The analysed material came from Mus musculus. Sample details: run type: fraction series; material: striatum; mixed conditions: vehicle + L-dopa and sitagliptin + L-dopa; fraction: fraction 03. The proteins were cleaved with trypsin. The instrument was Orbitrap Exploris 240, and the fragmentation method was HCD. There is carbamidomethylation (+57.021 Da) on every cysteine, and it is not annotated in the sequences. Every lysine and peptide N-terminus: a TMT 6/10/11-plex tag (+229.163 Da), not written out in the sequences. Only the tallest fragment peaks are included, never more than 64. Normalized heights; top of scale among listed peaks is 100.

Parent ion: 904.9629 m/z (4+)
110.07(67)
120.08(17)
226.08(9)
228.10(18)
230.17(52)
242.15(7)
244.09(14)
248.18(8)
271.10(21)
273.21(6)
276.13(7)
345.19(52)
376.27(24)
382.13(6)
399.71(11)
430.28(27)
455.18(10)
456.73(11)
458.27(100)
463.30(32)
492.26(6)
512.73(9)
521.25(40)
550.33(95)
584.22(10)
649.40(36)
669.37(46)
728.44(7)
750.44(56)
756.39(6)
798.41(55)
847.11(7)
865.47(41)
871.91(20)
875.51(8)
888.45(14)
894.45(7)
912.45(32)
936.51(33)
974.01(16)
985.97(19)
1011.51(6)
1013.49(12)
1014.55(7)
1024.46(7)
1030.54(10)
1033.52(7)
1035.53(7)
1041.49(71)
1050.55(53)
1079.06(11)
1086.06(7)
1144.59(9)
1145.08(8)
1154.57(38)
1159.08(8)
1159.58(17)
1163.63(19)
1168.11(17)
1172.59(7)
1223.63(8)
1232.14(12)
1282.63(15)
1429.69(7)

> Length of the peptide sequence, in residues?
It has 25 residues.

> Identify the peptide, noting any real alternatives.
DIPNENELQFQIKECHLNADTVSSK
How sure: firm, 99%

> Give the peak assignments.
  110.07 H immonium
  120.08 F immonium
  226.08 int. NE-H2O
  230.17 whole tag
  242.15 int. LQ
  244.09 int. NE
  276.13 int. QF
  345.19 b1
  376.27 y1
  430.28 a2
  455.18 int. PNEN
  458.27 b2
  463.30 y2
  550.33 y3
  584.22 int. PNENE
  649.40 y4
  669.37 b4
  728.44 int. QIKE
  750.44 y5
  798.41 b5
  865.47 y6
  894.45 b18+++
  912.45 b6
  936.51 y7
  974.01 y13++
  1013.49 a7
  1014.55 b13++
  1024.46 b7-NH3
  1030.54 y14++
  1033.52 y8-NH3
  1041.49 b7
  1050.55 y8
  1079.06 b14++
  1086.06 y15-NH3++
  1154.57 b8
  1159.08 b15++
  1159.58 b15++ isotope
  1163.63 y9
  1168.11 y16++
  1223.63 y17-NH3++
  1232.14 y17++
  1282.63 b9
  1429.69 b10

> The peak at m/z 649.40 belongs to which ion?
What appears at m/z 649.40 is y4, namely the last 4 residues (VSSK), charge 1+.

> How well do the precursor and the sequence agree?
From the calculated m/z, 904.9776, an error of -16.2 ppm follows.

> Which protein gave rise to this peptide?
AP-2 complex subunit beta (Ap2b1, Q9DBG3), residues 843 to 867.

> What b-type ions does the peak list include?
b1, b2, b4, b5, b6, b7, b8, b9, b10, b13, b14, b15 and b18.